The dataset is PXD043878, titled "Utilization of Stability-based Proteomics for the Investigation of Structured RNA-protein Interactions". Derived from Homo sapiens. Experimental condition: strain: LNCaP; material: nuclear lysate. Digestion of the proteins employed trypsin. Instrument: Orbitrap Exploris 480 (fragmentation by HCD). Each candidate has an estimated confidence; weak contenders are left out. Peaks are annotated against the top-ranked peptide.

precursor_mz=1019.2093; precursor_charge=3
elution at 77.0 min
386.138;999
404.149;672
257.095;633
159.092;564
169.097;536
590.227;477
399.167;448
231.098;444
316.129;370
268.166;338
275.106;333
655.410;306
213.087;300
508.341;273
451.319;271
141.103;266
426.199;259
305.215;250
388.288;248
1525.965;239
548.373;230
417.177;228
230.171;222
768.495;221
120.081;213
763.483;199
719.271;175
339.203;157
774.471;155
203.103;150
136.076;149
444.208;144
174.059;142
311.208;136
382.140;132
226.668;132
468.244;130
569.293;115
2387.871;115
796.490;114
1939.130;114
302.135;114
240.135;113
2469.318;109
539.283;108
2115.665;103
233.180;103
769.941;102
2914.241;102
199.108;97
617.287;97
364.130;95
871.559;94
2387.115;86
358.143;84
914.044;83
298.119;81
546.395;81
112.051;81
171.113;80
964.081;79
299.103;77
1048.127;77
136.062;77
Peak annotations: 386.14 -> b3-H2O; 404.15 -> b3; 257.10 -> b2-H2O; 159.09 -> imm W; 169.10 -> int AP; 590.23 -> b4; 399.17 -> int TEW-H2O; 231.10 -> int TE; 316.13 -> int EW; 268.17 -> int PAV; 275.11 -> b2; 655.41 -> y3; 213.09 -> int PD; 508.34 -> y2; 451.32 -> y1; 141.10 -> int AP-CO; 305.22 -> whole tag; 1525.97 -> y8; 417.18 -> int TEW; 768.50 -> y4; 120.08 -> imm F; 763.48 -> y8(2+); 719.27 -> b5; 339.20 -> int APAV; 203.10 -> int TE-CO; 174.06 -> b1; 468.24 -> int PAVAE; 569.29 -> int PAVAET; 302.14 -> int ETA; 240.14 -> int AAP; 199.11 -> int TP; 871.56 -> int PDIK(tmtpro)L; 914.04 -> y11(2+); 298.12 -> int EW-H2O; 546.40 -> int IK(tmtpro); 171.11 -> int AV
Peptide matches:
- (ac)-MTEWETAAPAVAETPDIK(tmtpro)LFGK(tmtpro)	99%
Molecular formula: C127[13C]14H221N27[15N]4O41S | Calculated mass: 3054.6233 Da | Error: -5.6 ppm | Intensity explained: 74% | Cleavages seen: 11 of 21 | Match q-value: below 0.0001 | Protein match: Small ribosomal subunit protein uS7 (RPS5, P46782) | Species: Homo sapiens | Neutral mass: 3054.606 Da | Stretches of unproven order: T6-V11, A12-T14, P15-K18